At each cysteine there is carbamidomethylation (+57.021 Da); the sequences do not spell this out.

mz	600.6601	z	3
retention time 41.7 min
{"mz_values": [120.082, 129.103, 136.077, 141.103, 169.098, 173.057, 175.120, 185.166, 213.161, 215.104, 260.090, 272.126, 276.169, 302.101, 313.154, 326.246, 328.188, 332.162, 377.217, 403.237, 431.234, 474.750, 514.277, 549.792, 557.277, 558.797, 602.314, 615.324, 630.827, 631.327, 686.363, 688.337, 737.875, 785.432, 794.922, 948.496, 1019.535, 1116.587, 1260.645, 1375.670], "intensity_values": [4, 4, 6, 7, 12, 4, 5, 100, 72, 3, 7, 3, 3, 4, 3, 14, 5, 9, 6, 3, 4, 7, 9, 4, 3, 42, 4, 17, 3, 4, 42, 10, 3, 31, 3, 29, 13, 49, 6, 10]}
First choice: LVLVDGSPAYVATHTTR (99%)
Molecular formula: C80H130N22O25
Cleavages seen: 15 of 16
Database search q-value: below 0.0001
Protein: Fatty acid synthase (LOC113498344, A0A7E5W0P0)
Position in protein: 2229-2245
Species: Trichoplusia ni
Neutral mass: 1798.958 Da
Residues whose order the peaks leave open: L1-V2
Fragment ions: {"a2": 185.166, "b2": 213.161, "y10": 1116.587, "y10(2+)": 558.797, "y6": 686.363, "y7": 785.432, "y8": 948.496, "y5": 615.324, "b3": 326.246, "y9": 1019.535, "internal PA": 169.098, "y13": 1375.670, "y13(2+)": 688.337, "y4": 514.277, "internal PAY": 332.162, "internal PA-CO": 141.103, "y8(2+)": 474.750, "internal DGS": 260.090, "Imm-Y": 136.077, "y12": 1260.645, "y3": 377.217, "internal LVD": 328.188, "y1": 175.120, "y12(2+) iso1": 631.327, "y11(2+)": 602.314, "internal DG": 173.057, "y10-H2O(2+)": 549.792, "internal PAYV": 431.234, "y2": 276.169, "y12(2+)": 630.827, "internal VD": 215.104, "internal VDG": 272.126, "y14(2+)": 737.875, "internal GSPA": 313.154}

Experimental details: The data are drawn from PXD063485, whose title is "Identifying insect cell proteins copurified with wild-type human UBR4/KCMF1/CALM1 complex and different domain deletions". Biological source: Trichoplusia ni. Protein digestion was performed with trypsin. Spectra from Orbitrap Exploris 480, fragmentation method HCD.